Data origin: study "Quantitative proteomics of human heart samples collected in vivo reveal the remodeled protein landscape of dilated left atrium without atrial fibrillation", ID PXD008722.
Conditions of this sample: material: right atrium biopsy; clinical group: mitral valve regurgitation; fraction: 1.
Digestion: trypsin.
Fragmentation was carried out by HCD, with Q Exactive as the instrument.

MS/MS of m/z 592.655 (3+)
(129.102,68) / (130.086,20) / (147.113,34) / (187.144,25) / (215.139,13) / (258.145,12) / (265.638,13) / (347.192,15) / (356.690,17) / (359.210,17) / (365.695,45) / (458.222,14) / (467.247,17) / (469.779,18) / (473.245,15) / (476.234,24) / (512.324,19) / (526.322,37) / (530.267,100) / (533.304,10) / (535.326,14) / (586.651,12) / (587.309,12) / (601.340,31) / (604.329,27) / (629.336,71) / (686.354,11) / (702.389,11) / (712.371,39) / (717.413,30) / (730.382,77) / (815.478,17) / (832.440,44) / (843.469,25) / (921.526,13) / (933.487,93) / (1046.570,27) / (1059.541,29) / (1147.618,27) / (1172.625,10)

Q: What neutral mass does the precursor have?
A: Result 1774.943 Da; calc: (m/z − 1.00728) × 3.

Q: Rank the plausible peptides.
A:
1) RSTQGVTLTDLKEAEK - 99%

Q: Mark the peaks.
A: 147.113 (y1), 347.192 (y3), 476.234 (y4), 604.329 (y5), 717.413 (y6), 359.210 (y6²⁺), 832.440 (y7), 933.487 (y8), 467.247 (y8²⁺), 1046.570 (y9), 1147.618 (y10), 473.245 (b4), 530.267 (b5), 265.638 (b5²⁺), 629.336 (b6), 730.382 (b7), 365.695 (b7²⁺), 843.469 (b8), 1059.541 (b10), 1172.625 (b11), 129.102 (y1-H2O), 130.086 (y1-NH3), 258.145 (y2-H2O), 458.222 (y4-H2O), 712.371 (b7-H2O), 356.690 (b7-H2O²⁺), 601.340 (a6), 702.389 (a7), 815.478 (a8), 586.651 (precursor-H2O³⁺), 187.144 (int(TL-CO)), 215.139 (int(TL))

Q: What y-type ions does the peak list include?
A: y1, y3, y4, y5, y6, y7, y8, y9 and y10.